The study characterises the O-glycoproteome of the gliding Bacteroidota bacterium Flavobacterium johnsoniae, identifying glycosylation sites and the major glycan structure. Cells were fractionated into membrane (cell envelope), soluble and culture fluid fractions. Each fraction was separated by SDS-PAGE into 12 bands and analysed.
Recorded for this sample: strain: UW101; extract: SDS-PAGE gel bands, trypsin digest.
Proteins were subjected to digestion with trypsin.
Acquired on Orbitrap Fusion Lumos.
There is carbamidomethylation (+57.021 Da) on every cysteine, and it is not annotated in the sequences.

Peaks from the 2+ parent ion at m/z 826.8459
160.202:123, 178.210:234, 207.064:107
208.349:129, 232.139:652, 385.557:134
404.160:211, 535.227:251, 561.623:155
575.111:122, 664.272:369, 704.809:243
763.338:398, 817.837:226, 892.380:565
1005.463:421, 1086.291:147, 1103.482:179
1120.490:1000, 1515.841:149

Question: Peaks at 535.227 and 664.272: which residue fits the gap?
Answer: The observed gap, 129.045, agrees with the residue mass of glutamate (E), 129.043.

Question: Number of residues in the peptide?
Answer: 14 residues long.

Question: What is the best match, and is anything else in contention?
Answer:
#1 EDCKDIEVEMGDGR, 0.99

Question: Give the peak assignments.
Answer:
y2+ 232.139
int. DCK 404.160
y5+ 535.227
y6+ 664.272
y12++ 704.809
y7+ 763.338
precursor-H2O++ 817.837
y8+ 892.380
y9+ 1005.463
y10+ 1120.490

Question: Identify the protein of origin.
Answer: Hypothetical lipoprotein (Fjoh_4302, A5FBV5), residues 51 to 64.

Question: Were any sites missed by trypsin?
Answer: The number of missed sites is 1: after K4.

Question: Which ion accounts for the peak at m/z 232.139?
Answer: The peak at m/z 232.139 is assigned to y2+, which represents the last 2 residues (GR), charge 1+.

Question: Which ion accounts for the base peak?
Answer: The peak at m/z 1120.490 is the ion y10+, which here means the last 10 residues (DIEVEMGDGR), charge 1+.